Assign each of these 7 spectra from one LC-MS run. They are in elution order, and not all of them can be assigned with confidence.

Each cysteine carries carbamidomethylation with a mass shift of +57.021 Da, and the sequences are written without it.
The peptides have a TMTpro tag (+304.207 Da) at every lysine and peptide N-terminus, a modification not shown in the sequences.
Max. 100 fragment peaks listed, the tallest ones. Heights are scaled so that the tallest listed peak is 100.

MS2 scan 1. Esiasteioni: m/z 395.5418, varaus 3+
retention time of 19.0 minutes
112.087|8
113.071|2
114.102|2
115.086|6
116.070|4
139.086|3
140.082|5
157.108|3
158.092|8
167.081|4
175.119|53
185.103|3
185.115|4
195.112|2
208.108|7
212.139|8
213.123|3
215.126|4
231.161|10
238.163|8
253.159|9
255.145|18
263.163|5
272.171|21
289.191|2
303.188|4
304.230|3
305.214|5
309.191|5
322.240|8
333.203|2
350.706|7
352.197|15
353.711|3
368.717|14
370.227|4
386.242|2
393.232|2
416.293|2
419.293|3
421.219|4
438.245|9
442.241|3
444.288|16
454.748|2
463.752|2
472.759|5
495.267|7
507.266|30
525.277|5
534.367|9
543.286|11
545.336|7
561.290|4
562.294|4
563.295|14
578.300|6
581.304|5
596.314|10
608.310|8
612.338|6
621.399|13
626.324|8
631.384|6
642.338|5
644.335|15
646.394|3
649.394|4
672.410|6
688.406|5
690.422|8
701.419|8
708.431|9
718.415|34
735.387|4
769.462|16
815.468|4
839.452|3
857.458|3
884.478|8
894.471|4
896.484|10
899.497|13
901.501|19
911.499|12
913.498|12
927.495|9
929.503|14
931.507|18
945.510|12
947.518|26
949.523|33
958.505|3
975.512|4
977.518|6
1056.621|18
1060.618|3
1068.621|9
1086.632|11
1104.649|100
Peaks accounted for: 175.12 y1, 272.17 y2, 185.12 y3^2, 231.16 b1^2, 649.39 b3, 157.11 y1-18, 158.09 y1-17, 255.15 y2-17, 352.20 y3-17, 438.25 y4-98, 525.28 y5-98, 626.32 y6-98, 545.34 b2-17, 631.38 b3-18, 718.42 b4-98, 815.47 b5-98, 534.37 a2, 621.40 a3, 112.09 imm. R-17, 305.21 intact tag
Interpretation: RTSS[+79.9663]PPR, 98%
Protein match: Serine/arginine repetitive matrix protein 1 (Srrm1, Q52KI8)
Protein positions: 375-381

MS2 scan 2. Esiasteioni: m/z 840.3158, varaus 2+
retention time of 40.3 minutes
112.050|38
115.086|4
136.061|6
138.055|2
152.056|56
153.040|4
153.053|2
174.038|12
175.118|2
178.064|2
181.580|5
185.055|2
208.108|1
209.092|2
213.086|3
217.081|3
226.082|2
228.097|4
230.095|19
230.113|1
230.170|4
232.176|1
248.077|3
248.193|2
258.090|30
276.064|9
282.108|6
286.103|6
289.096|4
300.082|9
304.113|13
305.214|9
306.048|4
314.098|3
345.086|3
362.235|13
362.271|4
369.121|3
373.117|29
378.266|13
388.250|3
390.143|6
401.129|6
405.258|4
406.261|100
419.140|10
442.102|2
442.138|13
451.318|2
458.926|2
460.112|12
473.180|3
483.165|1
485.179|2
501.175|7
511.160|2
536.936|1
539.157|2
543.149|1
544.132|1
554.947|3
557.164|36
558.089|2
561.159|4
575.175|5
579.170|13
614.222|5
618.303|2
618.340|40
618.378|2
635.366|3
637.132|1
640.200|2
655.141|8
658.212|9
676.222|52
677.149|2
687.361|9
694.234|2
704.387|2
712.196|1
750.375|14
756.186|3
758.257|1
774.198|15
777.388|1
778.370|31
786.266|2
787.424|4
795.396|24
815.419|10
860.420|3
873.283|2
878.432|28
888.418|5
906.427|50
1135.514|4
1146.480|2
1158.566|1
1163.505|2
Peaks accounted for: 677.15 y5, 774.20 y6, 406.26 b1, 618.34 b3, 778.37 b4, 906.43 b5, 1163.51 b7, 217.08 y2-18, 304.11 y3-98, 419.14 y4-98, 579.17 y5-98, 676.22 y6-98, 756.19 y6-18, 888.42 b5-18, 1146.48 b7-17, 378.27 a1, 750.38 a4, 878.43 a5, 1135.51 a7, 373.12 PDC internal, 501.18 PDCQ internal, 558.09 CDS[+79.9663]D internal, 655.14 PCDS[+79.9663]D internal, 758.26 PDCQPC internal, 305.21 intact tag
Interpretation: TPDCQPCDS[+79.9663]DT, 90%; alternatively TPDCQPCDSDT[+79.9663], 10%
The peaks do not settle the modification site.
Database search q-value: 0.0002
Protein match: Leucine-rich repeats and immunoglobulin-like domains protein 3 (Lrig3, Q6P1C6)
Protein positions: 1107-1117

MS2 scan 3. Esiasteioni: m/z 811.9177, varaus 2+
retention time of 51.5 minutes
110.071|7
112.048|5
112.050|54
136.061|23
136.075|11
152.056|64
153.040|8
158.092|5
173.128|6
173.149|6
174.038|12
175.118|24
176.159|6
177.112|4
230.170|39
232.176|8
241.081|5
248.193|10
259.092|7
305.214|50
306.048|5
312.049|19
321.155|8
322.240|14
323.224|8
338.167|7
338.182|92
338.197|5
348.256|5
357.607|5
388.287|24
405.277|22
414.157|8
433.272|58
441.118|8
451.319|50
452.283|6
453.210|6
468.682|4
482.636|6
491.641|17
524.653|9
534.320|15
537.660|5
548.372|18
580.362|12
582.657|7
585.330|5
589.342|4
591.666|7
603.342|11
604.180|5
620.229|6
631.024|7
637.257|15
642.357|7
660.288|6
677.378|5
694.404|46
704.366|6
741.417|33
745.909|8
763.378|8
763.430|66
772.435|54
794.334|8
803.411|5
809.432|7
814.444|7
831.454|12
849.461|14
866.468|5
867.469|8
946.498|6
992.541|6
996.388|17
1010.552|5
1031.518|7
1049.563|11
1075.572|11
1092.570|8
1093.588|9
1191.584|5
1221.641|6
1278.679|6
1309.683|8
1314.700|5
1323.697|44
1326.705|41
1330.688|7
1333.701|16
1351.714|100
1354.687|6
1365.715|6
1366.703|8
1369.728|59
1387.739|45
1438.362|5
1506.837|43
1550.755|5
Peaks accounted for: 451.32 y1, 580.36 y2, 694.40 y3, 809.43 y4, 433.27 b1, 534.32 b2, 677.38 y3-17, 603.34 b3-98, 831.45 b5-98, 405.28 a1, 305.21 intact tag
Interpretation: QTS[+79.9663]LDNEK, 99%
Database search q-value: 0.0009
Protein match: Protein bicaudal D homolog 2 (Bicd2, Q921C5)
Protein positions: 409-416

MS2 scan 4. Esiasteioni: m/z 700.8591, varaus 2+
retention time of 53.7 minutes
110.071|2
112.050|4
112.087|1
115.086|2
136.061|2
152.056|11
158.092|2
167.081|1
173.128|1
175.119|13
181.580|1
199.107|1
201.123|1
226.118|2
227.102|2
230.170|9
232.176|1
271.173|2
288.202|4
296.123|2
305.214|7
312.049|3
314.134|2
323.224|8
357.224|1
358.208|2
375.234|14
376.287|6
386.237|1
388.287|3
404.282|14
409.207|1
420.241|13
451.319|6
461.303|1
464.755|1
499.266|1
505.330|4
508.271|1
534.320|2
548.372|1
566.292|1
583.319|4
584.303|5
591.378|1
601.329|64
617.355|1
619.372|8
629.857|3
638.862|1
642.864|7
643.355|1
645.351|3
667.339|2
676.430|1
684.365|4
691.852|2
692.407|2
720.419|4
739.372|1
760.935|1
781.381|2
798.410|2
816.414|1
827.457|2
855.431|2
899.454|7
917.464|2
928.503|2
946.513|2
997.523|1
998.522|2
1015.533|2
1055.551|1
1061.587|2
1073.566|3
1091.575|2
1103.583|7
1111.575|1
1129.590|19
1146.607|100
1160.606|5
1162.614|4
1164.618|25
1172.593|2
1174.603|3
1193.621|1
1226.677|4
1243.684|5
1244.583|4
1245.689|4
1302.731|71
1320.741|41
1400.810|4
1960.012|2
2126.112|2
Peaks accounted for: 175.12 y1, 288.20 y2, 375.23 y3, 601.33 y5, 404.28 b1, 505.33 b2, 619.37 b3, 158.09 y1-17, 271.17 y2-17, 357.22 y3-18, 358.21 y3-17, 583.32 y5-18, 584.30 y5-17, 684.37 y6-98, 798.41 y7-98, 899.45 y8-98, 928.50 b6-98, 1015.53 b7-98, 376.29 a1, 591.38 a3, 691.85 precursor-18^2, 296.12 PES-18 internal, 314.13 PES internal, 112.09 imm. R-17, 305.21 intact tag
Interpretation: VTNT[+79.9663]PESLR, 99%
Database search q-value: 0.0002
Protein match: Disintegrin and metalloproteinase domain-containing protein 19 (Adam19, O35674)
Protein positions: 778-786

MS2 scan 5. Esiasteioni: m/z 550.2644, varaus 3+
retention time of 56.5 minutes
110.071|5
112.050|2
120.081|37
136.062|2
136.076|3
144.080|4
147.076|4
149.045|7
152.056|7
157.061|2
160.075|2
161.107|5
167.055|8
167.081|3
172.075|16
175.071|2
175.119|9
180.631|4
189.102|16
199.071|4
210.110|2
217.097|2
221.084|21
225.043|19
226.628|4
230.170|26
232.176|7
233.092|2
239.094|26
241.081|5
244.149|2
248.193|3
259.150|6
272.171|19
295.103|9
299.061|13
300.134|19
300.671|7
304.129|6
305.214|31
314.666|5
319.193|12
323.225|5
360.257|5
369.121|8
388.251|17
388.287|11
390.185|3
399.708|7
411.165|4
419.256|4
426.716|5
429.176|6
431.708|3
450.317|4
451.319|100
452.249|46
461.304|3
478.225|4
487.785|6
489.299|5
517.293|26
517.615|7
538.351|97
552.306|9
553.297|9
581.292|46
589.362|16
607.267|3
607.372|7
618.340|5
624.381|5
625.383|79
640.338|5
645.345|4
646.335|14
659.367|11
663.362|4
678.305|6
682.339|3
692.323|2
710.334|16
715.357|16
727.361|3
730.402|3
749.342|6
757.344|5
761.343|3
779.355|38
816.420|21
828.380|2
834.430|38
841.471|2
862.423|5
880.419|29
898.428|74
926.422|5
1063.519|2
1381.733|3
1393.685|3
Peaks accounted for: 451.32 y1, 538.35 y2, 625.38 y3, 452.25 b1, 581.29 b2, 710.33 b3, 607.37 y3-18, 841.47 y5-98, 517.29 b2-64, 646.34 b3-64, 692.32 b3-18, 779.36 b4-98, 926.42 b5-98, 553.30 a2, 682.34 a3, 120.08 imm. F, 305.21 intact tag
Interpretation: M[+15.9949]EES[+79.9663]FSSK, 99%
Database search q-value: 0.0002
Protein match: Lamina-associated polypeptide 2, isoforms beta/delta/epsilon/gamma (Tmpo, Q61029)
Protein positions: 381-388

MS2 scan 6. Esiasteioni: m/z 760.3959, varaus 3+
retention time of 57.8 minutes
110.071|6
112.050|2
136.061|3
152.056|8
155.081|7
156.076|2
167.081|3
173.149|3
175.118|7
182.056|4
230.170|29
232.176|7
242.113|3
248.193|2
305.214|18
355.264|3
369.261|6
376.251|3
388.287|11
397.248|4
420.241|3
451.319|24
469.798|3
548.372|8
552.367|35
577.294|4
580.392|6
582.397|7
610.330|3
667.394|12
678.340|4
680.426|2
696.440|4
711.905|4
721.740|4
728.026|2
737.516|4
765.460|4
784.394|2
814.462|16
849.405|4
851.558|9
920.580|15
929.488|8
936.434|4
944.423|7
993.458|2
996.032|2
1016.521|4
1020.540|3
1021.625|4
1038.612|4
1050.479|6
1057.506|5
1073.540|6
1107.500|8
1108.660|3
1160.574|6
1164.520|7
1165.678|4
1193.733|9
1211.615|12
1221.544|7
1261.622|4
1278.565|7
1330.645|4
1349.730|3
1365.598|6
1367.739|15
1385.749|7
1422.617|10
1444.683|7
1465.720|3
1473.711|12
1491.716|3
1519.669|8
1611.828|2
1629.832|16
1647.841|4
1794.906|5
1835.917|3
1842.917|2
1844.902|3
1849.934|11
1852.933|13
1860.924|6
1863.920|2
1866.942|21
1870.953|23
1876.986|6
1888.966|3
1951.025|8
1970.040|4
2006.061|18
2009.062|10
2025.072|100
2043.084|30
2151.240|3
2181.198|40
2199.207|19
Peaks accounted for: 451.32 y1, 552.37 y2, 667.39 y3, 814.46 y4, 929.49 y5, 1016.52 y6, 1073.54 y7, 1160.57 y8, 1261.62 y9, 737.52 b1, 369.26 b1^2, 851.56 b2, 1465.72 b8, 1330.65 y10-98, 1444.68 y11-98, 920.58 b3-98, 1021.63 b4-98, 1108.66 b5-98, 1165.68 b6-98, 1367.74 b8-98, 1629.83 b10-98, 305.21 intact tag
Interpretation: KNS[+79.9663]TSGSDFDTK, 80%; alternatively KNST[+79.9663]SGSDFDTK, 15%
The peaks do not settle the modification site.
Protein match: Transcriptional regulator ATRX (Atrx, Q61687)
Protein positions: 764-775

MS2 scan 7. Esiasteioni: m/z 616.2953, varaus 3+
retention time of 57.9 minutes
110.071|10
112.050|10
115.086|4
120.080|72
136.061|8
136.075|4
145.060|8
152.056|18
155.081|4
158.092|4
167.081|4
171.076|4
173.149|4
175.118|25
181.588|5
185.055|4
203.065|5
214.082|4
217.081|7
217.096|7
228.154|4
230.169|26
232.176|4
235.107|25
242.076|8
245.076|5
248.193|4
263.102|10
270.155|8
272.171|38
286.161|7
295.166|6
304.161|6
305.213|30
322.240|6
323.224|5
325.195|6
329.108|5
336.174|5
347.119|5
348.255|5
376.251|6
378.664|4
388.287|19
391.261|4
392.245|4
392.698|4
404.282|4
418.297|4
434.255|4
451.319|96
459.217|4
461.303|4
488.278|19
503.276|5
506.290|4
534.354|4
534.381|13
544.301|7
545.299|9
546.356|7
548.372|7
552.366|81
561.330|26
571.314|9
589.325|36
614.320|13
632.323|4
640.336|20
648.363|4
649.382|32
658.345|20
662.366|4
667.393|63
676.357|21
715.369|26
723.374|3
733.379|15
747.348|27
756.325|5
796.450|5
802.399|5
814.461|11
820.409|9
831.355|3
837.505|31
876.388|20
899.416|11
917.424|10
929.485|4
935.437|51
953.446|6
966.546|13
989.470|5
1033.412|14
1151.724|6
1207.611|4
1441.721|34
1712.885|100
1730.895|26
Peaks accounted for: 451.32 y1, 552.37 y2, 667.39 y3, 814.46 y4, 929.49 y5, 506.29 b2, 831.36 b5, 1033.41 b7, 534.35 y2-18, 649.38 y3-18, 325.20 y3-18^2, 796.45 y4-18, 488.28 b2-18, 589.33 b3-98, 676.36 b4-98, 756.33 b4-18, 733.38 b5-98, 820.41 b6-98, 935.44 b7-98, 391.26 a1, 347.12 SGSD internal, 120.08 imm. F, 305.21 intact tag
Interpretation: NST[+79.9663]SGSDFDTK, 55%; alternatively NS[+79.9663]TSGSDFDTK, 40%
The peaks do not settle the modification site.
Protein match: Transcriptional regulator ATRX (Atrx, Q61687)
Protein positions: 765-775

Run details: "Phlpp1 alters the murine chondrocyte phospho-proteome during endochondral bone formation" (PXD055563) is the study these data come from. Derived from Mus musculus. The sample: material: chondrocytes; extract: phosphopeptide enriched (Fe-NTA); fraction: 01. The digesting enzyme was trypsin. The peptides were measured on Orbitrap Fusion Lumos.